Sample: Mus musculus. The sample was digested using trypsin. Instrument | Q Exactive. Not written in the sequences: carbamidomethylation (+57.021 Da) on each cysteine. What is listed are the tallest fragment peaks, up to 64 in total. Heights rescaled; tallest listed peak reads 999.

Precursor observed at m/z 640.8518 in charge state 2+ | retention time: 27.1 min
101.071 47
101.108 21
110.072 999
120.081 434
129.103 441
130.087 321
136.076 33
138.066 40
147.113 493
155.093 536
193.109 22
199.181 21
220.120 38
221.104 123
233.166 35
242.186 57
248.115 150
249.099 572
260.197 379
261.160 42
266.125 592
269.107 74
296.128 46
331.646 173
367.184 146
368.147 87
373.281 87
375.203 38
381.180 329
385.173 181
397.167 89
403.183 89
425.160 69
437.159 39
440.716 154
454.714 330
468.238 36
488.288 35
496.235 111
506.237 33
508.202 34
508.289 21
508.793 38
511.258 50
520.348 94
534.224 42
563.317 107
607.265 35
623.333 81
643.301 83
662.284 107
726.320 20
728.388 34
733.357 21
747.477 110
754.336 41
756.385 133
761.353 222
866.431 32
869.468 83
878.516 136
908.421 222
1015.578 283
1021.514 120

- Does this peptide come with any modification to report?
  The answer is no.

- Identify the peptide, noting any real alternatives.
  HQHMGAVFLLK
Confidence in the match: firm

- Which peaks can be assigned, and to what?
  110.072 (immonium H); 266.125 (b2); 249.099 (b2-NH3); 147.113 (y1); 129.103 (y1-H2O); 120.081 (immonium F); 260.197 (y2); 454.714 (b8^2); 381.180 (b7^2); 130.087 (y1-NH3); 1015.578 (y9); 761.353 (b7); 908.421 (b8); 385.173 (b3-H2O); 331.646 (b6^2); 248.115 (b2-H2O); 878.516 (y8); 1021.514 (b9); 747.477 (y7); 662.284 (b6); 520.348 (y4); 397.167 (internal QHM); 403.183 (b3); 373.281 (y3); 269.107 (internal HM); 242.186 (y2-H2O); 511.258 (b9^2); 101.071 (immonium Q); 296.128 (b5^2); 534.224 (b4); 261.160 (internal FL); 375.203 (internal GAVF); 233.166 (internal FL-CO); 101.108 (immonium K); 733.357 (a7); 508.289 (y9^2)

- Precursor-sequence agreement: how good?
  The error is +2.4 ppm relative to the theoretical m/z of 640.8503.

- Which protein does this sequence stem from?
  Integrin alpha-3 (Itga3, Q62470), residues 276 to 286.

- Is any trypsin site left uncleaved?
  No site was missed.

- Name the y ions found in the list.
  y1, y2, y3, y4, y7, y8 and y9.